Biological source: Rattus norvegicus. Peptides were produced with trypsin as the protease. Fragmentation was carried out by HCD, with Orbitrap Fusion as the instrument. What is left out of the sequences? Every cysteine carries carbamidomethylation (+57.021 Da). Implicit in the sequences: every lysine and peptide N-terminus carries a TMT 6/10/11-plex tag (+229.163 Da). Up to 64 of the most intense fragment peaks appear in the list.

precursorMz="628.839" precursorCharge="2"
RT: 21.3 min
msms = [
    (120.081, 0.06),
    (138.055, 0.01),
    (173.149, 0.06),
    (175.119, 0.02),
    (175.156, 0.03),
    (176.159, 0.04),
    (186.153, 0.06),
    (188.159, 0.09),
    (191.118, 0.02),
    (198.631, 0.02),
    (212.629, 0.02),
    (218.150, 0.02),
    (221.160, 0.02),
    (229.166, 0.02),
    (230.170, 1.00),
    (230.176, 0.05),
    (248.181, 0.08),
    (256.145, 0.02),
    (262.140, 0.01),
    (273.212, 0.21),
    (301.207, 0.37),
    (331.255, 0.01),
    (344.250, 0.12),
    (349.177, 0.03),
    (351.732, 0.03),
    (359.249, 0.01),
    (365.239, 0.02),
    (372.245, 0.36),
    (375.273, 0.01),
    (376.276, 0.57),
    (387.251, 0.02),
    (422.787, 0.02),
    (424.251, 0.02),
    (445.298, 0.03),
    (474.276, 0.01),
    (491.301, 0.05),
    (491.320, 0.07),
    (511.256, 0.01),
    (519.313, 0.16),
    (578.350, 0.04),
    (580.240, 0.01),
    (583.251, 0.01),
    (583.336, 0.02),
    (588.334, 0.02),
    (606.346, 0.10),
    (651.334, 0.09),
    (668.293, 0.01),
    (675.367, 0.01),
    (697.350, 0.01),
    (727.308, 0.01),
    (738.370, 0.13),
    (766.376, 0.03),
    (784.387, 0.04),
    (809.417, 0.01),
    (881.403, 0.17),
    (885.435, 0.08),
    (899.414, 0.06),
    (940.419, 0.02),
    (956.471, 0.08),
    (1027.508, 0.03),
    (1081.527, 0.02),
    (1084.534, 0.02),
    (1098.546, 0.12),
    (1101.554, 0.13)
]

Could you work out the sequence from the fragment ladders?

A neutral mass of 1255.663 Da follows from the precursor at m/z 628.839 with charge 2+.

y fragments, read from the C-terminus, starting with one water and one proton (19.018):
y1 376.276: +357.258 = K(+229.16)
y2 491.301: +115.025 = D
y3 651.334: +160.033 = C(+57.02)
y4 738.370: +87.036 = S
y5 885.435: +147.065 = F
y6 956.471: +71.036 = A
The last y ion falls 300.20 short of MH+, which corresponds to A with the terminal +229.16

b ladder, starting at 1.007 for a proton, read from the N-terminus:
b1 301.207: +300.200 = A with the terminal +229.16
b2 372.245: +71.038 = A
b3 519.313: +147.068 = F
b4 606.346: +87.033 = S
b5 766.376: +160.030 = C(+57.02)
b6 881.403: +115.027 = D
What is left from the last b ion to MH+ less water: 357.26 = K(+229.16)

matched_peptide = AAFSCDK; calculated_mass = 1255.664 Da.

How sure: 99%
What each peak is:
120.081,F immonium
230.170,intact tag
273.212,a1
301.207,b1
344.250,a2
359.249,y1-NH3
372.245,b2
376.276,y1
474.276,y2-NH3
491.301,y2
491.320,a3
519.313,b3
578.350,a4
588.334,b4-H2O
606.346,b4
651.334,y3
738.370,y4
766.376,b5
881.403,b6
885.435,y5
956.471,y6